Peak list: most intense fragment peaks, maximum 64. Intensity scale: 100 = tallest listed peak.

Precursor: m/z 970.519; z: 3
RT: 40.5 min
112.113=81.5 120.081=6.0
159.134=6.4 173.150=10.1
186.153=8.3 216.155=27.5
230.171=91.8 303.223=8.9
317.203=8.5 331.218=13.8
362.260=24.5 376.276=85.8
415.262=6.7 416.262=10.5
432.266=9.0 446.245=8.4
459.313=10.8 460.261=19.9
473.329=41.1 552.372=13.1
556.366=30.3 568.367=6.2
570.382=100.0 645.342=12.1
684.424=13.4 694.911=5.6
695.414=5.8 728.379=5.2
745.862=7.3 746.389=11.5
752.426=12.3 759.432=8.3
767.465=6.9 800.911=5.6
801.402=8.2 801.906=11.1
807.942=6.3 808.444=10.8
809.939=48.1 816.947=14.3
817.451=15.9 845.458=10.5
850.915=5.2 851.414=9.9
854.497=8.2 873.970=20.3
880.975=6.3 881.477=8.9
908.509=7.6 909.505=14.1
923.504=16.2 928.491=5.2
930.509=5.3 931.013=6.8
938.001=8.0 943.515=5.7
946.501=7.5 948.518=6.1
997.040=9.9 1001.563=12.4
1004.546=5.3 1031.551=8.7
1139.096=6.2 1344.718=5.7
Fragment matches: 570.382 [y3+], 230.171 [intact tag], 376.276 [y1+], 473.329 [y2+], 460.261 [b2+], 923.504 [y12-H2O++], 817.451 [b12++ isotope], 816.947 [b12++], 331.218 [b1+], 684.424 [y4+], 552.372 [y3-H2O+], 645.342 [b5+], 746.389 [b6+], 808.444 [b12-H2O++ isotope], 845.458 [b7+], 432.266 [a2+], 303.223 [a1+], 881.477 [b13++ isotope], 1031.551 [y7-H2O+], 759.432 [b11++], 946.501 [b8+], 931.013 [b14++ isotope], 880.975 [b13++], 807.942 [b12-H2O++], 120.081 [imm(F)], 930.509 [b14++], 728.379 [b6-H2O+], 928.491 [b8-H2O+]
Candidates:
#1 [TMT6plex]-TEGGATVTVK[TMT6plex]DDQVFSMNPPK[TMT6plex] isolated at M+1	55%
#2 [TMT6plex]-TEGGATVTVK[TMT6plex]DDQ[Deamidated]VFSMNPPK[TMT6plex]	25%
A deamidated peptide is hard to tell from a heavier isotope of the unmodified one.
Taxon: Mus musculus
Measured neutral mass: 2908.535 Da (M+1 peak)

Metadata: Species of origin: Mus musculus. Experimental condition: strain: C57BL/6 background; material: tibialis anterior muscle; health: mixed: healthy and Duchenne muscular dystrophy models; time: 16 weeks of age; multiplexed genotypes: wild type, mdx, mdx52 (3 mice each); fraction: IEF fraction 47. Enzyme: trypsin. The measurements used Q Exactive as the mass spectrometer and HCD for fragmentation.